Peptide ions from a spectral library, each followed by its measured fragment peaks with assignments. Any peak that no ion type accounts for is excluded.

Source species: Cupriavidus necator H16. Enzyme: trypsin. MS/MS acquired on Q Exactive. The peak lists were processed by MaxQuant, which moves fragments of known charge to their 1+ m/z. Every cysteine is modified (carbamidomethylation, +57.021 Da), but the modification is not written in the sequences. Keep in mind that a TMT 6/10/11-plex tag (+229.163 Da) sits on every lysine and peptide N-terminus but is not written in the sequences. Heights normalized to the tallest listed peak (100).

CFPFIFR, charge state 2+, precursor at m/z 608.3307
picco 1215.660: 100 <prec>
picco 894.478: 11 <b5>
picco 866.484: 8 <a5>
picco 826.464: 8 <y6>
picco 781.394: 31 <b4>
picco 753.398: 13 <a4>
picco 679.396: 14 <y5>
picco 634.326: 9 <b3>
picco 537.272: 34 <b2>
picco 509.278: 14 <a2>
picco 390.203: 23 <b1>
picco 362.208: 12 <a1>
picco 358.214: 7 <int PFI>
picco 305.163: 12 <y2-NH3>
picco 230.172: 34 <tag ion>
picco 175.120: 48 <y1>
picco 158.094: 11 <y1-NH3>
picco 120.082: 44 <immonium F>
picco 112.088: 7 <immonium R-NH3>
Posterior probability: 0.99

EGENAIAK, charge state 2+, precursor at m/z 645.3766
picco 1289.752: 100 <prec>
picco 931.545: 4 <y7>
picco 914.480: 5 <b7>
picco 843.440: 9 <b6>
picco 730.358: 11 <b5>
picco 702.363: 4 <a5>
picco 659.320: 7 <b4>
picco 631.436: 4 <y4>
picco 560.397: 4 <y3>
picco 545.278: 7 <b3>
picco 447.314: 13 <y2>
picco 376.277: 13 <y1>
picco 359.214: 6 <b1>
picco 331.219: 5 <a1>
picco 230.171: 78 <tag ion>
Posterior probability: 0.99